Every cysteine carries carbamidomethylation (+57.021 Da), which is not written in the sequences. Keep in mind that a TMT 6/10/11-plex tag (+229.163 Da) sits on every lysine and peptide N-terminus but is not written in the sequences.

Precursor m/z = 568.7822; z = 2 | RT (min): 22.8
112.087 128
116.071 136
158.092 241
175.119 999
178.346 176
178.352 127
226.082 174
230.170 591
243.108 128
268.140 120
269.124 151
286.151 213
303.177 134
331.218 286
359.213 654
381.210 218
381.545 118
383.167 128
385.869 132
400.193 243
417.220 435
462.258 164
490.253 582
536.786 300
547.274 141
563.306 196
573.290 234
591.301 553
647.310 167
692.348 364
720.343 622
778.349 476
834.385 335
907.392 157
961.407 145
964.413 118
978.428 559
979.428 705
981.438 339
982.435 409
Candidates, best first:
1. EMTENQR (confidence 99%)
PTMs: only the fixed ones
Molecular formula: C42[13C]4H78N13[15N]O17S
Theoretical neutral mass: 1135.5495 Da
Intensity explained: 64%
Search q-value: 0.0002
Neutral mass: 1135.550 Da
Fragment assignments: y1 = 175.12; y2 = 303.18; y3 = 417.22; y5 = 647.31; y6 = 778.35; b1 = 359.21; b2 = 490.25; b3 = 591.30; b4 = 720.34; b5 = 834.39; y1-NH3 = 158.09; y2-NH3 = 286.15; y3-NH3 = 400.19; b3-H2O = 573.29; a1 = 331.22; a2 = 462.26; a3 = 563.31; a4 = 692.35; int(NQ) = 243.11; Imm-R-NH3 = 112.09; tag ion = 230.17

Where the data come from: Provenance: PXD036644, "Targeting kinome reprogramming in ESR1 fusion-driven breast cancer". Species in the dataset: Homo sapiens and Mus musculus. Conditions of this sample: material: patient-derived xenograft tumor; clinical group: ER-positive breast cancer; fraction: 05. Cleavage enzyme: trypsin. The instrument was LTQ Orbitrap, and the fragmentation method was HCD.